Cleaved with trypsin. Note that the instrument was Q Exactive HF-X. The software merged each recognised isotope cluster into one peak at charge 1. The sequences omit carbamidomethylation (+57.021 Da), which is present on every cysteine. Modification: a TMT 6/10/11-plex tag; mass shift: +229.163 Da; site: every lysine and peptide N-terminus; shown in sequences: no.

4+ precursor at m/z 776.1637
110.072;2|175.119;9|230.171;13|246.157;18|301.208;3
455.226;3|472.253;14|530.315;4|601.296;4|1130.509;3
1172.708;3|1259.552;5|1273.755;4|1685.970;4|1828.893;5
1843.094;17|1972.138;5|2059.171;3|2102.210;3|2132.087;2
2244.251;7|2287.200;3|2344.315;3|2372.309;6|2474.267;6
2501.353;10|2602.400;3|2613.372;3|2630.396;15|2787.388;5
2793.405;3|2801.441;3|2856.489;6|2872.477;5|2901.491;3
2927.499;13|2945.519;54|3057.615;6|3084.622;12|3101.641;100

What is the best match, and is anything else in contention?
ATQVGEKTPKDESANQEEPEAR
Confidence in the match: almost certain, 99%

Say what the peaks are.
175.12 y1 | 230.17 whole tag | 246.16 y2 | 301.21 b1 | 455.23 y4-NH3 | 472.25 y4 | 530.32 b3 | 601.30 y5 | 1130.51 y10 | 1172.71 b7 | 1259.55 y11 | 1273.76 b8 | 1828.89 y14 | 1843.09 b11 | 1972.14 b12 | 2059.17 b13 | 2244.25 b15 | 2287.20 y16 | 2344.32 a16 | 2372.31 b16 | 2501.35 b17 | 2602.40 a18 | 2613.37 b18-NH3 | 2630.40 b18 | 2801.44 y21 | 2856.49 b20 | 3101.64 parent

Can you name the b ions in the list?
b1, b3, b7, b8, b11, b12, b13, b15, b16, b17, b18 and b20.

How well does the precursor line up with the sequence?
The m/z should be 776.1634 in theory, so the error is +0.4 ppm.

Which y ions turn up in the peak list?
y1, y2, y4, y5, y10, y11, y14, y16 and y21.